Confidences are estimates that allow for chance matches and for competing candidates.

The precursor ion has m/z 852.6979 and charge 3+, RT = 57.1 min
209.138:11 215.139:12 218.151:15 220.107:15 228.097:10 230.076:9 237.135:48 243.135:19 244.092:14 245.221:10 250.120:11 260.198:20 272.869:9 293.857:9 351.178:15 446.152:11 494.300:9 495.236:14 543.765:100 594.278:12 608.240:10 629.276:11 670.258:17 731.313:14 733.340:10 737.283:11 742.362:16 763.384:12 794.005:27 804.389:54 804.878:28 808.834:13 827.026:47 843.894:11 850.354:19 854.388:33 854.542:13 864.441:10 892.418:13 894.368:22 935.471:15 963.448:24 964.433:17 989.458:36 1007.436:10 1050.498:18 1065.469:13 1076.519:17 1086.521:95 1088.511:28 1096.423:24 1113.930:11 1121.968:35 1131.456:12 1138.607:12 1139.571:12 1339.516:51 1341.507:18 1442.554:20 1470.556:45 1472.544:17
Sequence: SADRDWYSDNEMPPEALSQGC[+57.0215]K - 90%
Modified residues: carbamidomethylation on C21
Formula: C106H158N30O40S2
Intensity explained: 37%
Bond coverage: 8 of 21
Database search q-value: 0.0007
Protein match: Alkaline phosphatase, tissue-nonspecific isozyme (ALPL, P05186)
Precursor neutral mass: 2555.072 Da
Cleavage: one end was not made by the enzyme
Fragment matches:
543.765  y10++
1086.521  y10
1339.516  b11
1470.556  b12
989.458  y9
1096.423  b9
894.368  b7
1442.554  a12
670.258  b11++
495.236  y9++
731.313  b6
892.418  y8
763.384  y7
446.152  internal SDNE

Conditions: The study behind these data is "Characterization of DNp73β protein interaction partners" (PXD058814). Sample origin: Homo sapiens. Co-IP eluted from Sepharose beads in SDS/DTT; reduction, alkylation, SP3 bead clean-up and overnight trypsin digestion; peptides separated on Ultimate 3000 nanoLC and analysed by data-dependent acquisition on Q Exactive instruments. Recorded for this sample: strain: Saos-2; material: cells; extract: co-immunoprecipitate. Digestion was done with trypsin. Instrument = Q Exactive HF; fragmentation = HCD.